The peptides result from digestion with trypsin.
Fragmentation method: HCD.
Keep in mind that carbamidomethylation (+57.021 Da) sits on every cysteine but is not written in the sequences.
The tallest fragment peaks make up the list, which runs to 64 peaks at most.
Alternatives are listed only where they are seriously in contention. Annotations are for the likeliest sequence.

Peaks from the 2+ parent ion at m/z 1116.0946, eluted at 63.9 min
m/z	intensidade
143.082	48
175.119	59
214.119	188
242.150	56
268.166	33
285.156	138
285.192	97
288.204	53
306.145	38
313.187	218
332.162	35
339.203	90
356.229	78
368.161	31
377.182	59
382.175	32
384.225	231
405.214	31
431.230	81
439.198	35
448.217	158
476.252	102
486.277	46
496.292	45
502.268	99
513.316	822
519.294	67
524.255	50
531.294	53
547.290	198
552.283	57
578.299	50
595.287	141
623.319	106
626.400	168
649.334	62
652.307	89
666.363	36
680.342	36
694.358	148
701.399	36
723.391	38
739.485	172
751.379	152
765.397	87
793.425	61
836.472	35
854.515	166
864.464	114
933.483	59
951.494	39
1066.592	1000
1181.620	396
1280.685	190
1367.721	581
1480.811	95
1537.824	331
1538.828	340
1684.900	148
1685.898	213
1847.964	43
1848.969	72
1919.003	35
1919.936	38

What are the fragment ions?
175.119 is y1 +R; 288.204 is y2 +L; 513.316 is y5 +PGA; 626.400 is y6 +L; 739.485 is y7 +I; 854.515 is y8 +D; 1066.592 is y10 +PD; 1181.620 is y11 +D; 1280.685 is y12 +V; 1367.721 is y13 +S; 1480.811 is y14 +I; 1537.824 is y15 +G; 1684.900 is y16 +F; 1847.964 is y17 +Y; 1919.003 is y18 +A; 143.082 is b2 +AA; 214.119 is b3 +A; 313.187 is b4 +V; 384.225 is b5 +A; 547.290 is b6 +Y; 694.358 is b7 +F; 751.379 is b8 +G; 864.464 is b9 +I; 951.494 is b10 +S; 496.292 is y5-NH3; 933.483 is b10-H2O; 285.192 is a4; 356.229 is a5; 519.294 is a6; 666.363 is a7; 836.472 is a9; 242.150 is int(AAV); 268.166 is int(LPG); 339.203 is int(LPGA); 368.161 is int(YFG); 382.175 is int(AYF); 405.214 is int(AVAY); 439.198 is int(AYFG); 1538.828 is y15 isotope; 1685.898 is y16 isotope; 1848.969 is y17 isotope

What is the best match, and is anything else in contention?
AAAVAYFGISVDPDDILPGALR
Est. probability: 0.99
Not ruled out: none found

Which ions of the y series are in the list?
y1, y2, y5, y6, y7, y8, y10, y11, y12, y13, y14, y15, y16, y17 and y18.

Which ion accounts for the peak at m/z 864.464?
Ion: b9. m/z: 864.464. Corresponds to the first 9 residues (AAAVAYFGI), charge 1+.

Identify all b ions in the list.
b2, b3, b4, b5, b6, b7, b8, b9 and b10.